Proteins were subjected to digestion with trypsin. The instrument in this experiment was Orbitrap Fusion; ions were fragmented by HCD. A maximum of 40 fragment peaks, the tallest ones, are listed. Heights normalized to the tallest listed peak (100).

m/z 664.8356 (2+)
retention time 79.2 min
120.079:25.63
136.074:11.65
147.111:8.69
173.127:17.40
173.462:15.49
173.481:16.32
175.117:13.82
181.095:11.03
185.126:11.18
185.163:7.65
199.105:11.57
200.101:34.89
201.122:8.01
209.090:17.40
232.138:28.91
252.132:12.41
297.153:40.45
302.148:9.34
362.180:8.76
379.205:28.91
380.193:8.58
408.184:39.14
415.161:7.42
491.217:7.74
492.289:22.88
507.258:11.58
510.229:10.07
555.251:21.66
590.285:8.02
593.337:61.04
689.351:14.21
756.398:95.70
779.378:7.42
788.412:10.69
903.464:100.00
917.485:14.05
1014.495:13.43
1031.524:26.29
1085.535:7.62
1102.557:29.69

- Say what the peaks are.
  175.117 (y1), 232.138 (y2), 379.205 (y3), 492.289 (y4), 593.337 (y5), 756.398 (y6), 903.464 (y7), 1031.524 (y8), 1102.557 (y9), 362.180 (y3-NH3), 1014.495 (y8-NH3), 507.258 (y8-H2O 2+), 1085.535 (y9-NH3), 209.090 (b2-H2O), 408.184 (b4-H2O), 555.251 (b5-H2O), 199.105 (a2), 200.101 (internal AQ), 297.153 (internal PAQ), 510.229 (internal AQFY), 120.079 (Imm-F), 136.074 (Imm-Y)

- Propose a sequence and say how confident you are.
  1. EPAQFYTLFGR - 0.99

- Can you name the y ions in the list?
  y1, y2, y3, y4, y5, y6, y7, y8 and y9.

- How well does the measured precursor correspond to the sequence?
  Against the calculated m/z of 664.8353, the error is +0.4 ppm.